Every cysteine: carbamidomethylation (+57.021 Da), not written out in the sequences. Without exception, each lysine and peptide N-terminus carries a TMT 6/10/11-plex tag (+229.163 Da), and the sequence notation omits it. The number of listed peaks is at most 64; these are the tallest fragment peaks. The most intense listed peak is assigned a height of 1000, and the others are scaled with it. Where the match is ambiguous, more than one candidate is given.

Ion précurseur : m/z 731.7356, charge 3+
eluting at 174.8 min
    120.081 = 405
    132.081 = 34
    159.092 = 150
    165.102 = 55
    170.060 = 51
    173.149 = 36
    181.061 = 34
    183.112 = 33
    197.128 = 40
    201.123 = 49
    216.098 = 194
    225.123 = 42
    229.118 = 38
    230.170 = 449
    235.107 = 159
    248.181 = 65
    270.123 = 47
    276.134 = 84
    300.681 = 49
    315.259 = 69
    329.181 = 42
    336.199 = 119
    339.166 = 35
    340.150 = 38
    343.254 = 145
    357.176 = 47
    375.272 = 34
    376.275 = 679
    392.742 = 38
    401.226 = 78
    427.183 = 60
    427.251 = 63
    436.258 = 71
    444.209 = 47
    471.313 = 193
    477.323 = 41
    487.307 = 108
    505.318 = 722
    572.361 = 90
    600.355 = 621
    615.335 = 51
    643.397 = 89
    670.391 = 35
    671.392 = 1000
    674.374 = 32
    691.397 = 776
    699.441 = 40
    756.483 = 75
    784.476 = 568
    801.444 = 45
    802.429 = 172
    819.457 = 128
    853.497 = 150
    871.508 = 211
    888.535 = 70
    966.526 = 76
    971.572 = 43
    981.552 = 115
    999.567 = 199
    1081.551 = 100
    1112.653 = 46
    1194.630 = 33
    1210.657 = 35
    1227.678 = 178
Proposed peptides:
1) LQEALSQLDFQWEK (confidence 0.99)
Molecular formula: C95[13C]8H159N21[15N]2O29
Calculated mass: 2192.1883 Da
Error: -1.5 ppm
Explained intensity: 86%
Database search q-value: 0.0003
Protein match: Dystrophin (DMD, P11532)
Location: 2074-2087
Taxon: Homo sapiens
What each peak is: immonium F at 120.081, immonium W at 159.092, internal LS-H2O at 183.112, internal LS at 201.123, internal SQ at 216.098, internal LD at 229.118, tag ion at 230.170, internal FQ at 276.134, a1 at 315.259, internal LSQ at 329.181, b1 at 343.254, internal QLD at 357.176, y1 at 376.275, y4-H2O^2 at 401.226, internal SQLD at 444.209, b2 at 471.313, y2-H2O at 487.307, y2 at 505.318, a3 at 572.361, b3 at 600.355, a4 at 643.397, b4 at 671.392, y3-NH3 at 674.374, y3 at 691.397, a5 at 756.483, b5 at 784.476, y4-H2O at 801.444, y4-NH3 at 802.429, y4 at 819.457, b6-H2O at 853.497, b6 at 871.508, y5 at 966.526, a7 at 971.572, b7-H2O at 981.552, b7 at 999.567, y6 at 1081.551, b8 at 1112.653, y7 at 1194.630, b9-NH3 at 1210.657, b9 at 1227.678

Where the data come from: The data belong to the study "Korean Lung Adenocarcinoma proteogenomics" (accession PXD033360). Species: Homo sapiens. The sample: material: lung tissue; clinical group: never-smoker lung adenocarcinoma without EGFR or ALK alteration; extract: tryptic peptides, high-pH reversed-phase fraction, global proteome; fraction: 11. Proteins were subjected to digestion with trypsin. The spectra come from Q Exactive, and fragmentation was by HCD.